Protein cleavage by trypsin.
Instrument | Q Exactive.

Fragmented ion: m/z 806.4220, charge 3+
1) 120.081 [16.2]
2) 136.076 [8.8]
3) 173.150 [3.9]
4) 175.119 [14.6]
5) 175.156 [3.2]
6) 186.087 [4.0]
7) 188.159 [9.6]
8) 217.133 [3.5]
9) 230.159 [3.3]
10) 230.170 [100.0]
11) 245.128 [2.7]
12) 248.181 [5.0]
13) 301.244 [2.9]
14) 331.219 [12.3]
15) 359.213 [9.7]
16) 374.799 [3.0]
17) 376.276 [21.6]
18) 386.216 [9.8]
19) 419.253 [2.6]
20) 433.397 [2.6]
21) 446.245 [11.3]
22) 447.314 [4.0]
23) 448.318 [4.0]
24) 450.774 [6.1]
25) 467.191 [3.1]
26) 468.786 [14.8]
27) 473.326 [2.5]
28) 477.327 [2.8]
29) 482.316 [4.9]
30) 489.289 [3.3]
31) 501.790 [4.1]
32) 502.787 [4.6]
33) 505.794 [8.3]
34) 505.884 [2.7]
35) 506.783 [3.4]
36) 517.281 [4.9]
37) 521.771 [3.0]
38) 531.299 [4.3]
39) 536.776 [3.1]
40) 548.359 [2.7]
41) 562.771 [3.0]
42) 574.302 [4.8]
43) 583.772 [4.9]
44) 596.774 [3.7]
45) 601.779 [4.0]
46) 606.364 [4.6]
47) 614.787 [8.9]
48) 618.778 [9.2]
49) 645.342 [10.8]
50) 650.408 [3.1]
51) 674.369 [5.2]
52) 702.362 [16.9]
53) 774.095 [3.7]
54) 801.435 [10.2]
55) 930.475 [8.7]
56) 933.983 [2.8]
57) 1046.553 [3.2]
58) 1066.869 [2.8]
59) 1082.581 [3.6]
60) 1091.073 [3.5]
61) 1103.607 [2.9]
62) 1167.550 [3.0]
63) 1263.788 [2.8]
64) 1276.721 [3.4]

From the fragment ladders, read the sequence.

Since the precursor at m/z 806.4220 has charge 3+, its neutral mass is 2416.244 Da.

y ladder, read from the C-terminal end, beginning with water plus a proton (19.018):
y1 376.276: +357.258 = K(+229.16)
y2 477.327: +101.051 = T
y3 606.364: +129.037 = E
From the last y ion to the intact peptide (MH+): 1810.89 = a gap that this step does not resolve

From the N-terminus, the b series, with one proton (1.007) as its origin:
b1 359.213: +358.206 = E with the terminal +229.16
b2 446.245: +87.032 = S
b3 517.281: +71.036 = A
b4 574.302: +57.021 = G
b5 702.362: +128.060 = Q
b6 801.435: +99.073 = V
b7 930.475: +129.040 = E

Joining the ladders at b 930.475 and y 606.364: 881.42 = a gap that this step does not resolve

Partial sequence: [+229.1629]-ESAGQVE[881.42]ETK[+229.1629].

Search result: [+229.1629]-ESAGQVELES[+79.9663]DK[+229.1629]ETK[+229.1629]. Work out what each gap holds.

The gap of 881.42 is LES[+79.9663]DK[+229.1629], calculated 881.410.
Peptide mass: 2416.234 Da (calculated).

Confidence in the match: 99%
Peak annotations:
| m/z | ion |
|---|---|
| 230.159 | y2-H2O++ |
| 230.170 | whole tag |
| 331.219 | a1 |
| 359.213 | b1 |
| 376.276 | y1 |
| 446.245 | b2 |
| 477.327 | y2 |
| 482.316 | y4++ |
| 489.289 | a3 |
| 517.281 | b3 |
| 574.302 | b4 |
| 606.364 | y3 |
| 674.369 | a5 |
| 702.362 | b5 |
| 801.435 | b6 |
| 930.475 | b7 |
| 1276.721 | y7-H3PO4 |